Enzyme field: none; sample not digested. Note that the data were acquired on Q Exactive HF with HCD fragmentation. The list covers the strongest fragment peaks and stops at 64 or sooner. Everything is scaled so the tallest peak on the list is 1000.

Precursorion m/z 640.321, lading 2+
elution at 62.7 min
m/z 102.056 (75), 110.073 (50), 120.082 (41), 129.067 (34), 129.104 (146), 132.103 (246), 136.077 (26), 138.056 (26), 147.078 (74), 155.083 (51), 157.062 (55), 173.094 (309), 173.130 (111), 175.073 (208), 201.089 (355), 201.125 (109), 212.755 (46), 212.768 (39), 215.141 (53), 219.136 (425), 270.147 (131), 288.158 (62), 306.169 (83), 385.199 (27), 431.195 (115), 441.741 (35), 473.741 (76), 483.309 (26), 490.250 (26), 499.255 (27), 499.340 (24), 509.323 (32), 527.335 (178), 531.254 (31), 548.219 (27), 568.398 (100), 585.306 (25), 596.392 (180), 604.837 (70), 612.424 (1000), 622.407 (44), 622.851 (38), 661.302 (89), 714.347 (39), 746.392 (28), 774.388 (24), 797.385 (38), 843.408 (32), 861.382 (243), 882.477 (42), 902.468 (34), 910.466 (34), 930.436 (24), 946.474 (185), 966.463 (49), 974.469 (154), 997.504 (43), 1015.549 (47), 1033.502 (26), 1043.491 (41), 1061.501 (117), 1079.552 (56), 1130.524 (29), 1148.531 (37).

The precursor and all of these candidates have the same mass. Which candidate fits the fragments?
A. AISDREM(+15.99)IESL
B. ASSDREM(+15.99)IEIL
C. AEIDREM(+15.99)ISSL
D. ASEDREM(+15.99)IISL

(C)
Per candidate, the matched b and y ions number 5 for A, 2 for B, 14 for C and 5 for D.

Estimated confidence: 99%
Peaks accounted for:
| m/z | ion |
|---|---|
| 219.136 | y2+ |
| 201.089 | b2+ |
| 173.094 | a2+ |
| 132.103 | y1+ |
| 861.382 | b7+ |
| 175.073 | int. SS |
| 946.474 | a8+ |
| 974.469 | b8+ |
| 1061.501 | b9+ |
| 431.195 | b7++ |
| 201.125 | y2-H2O+ |
| 306.169 | y3+ |
| 102.056 | immonium E |
| 147.078 | int. SS-CO |
| 288.158 | y3-H2O+ |
| 1079.552 | y9+ |
| 157.062 | int. SS-H2O |
| 966.463 | y8+ |
| 1015.549 | y9-CH4SO+ |
| 997.504 | b9-CH4SO+ |
| 1043.491 | b9-H2O+ |
| 714.347 | b6+ |
| 797.385 | b7-CH4SO+ |
| 1148.531 | b10+ |
| 902.468 | y8-CH4SO+ |
| 910.466 | b8-CH4SO+ |
| 531.254 | b9++ |
| 1130.524 | b10-H2O+ |
| 548.219 | int. DREM(+15.99) |
| 1033.502 | a9+ |
| 585.306 | b5+ |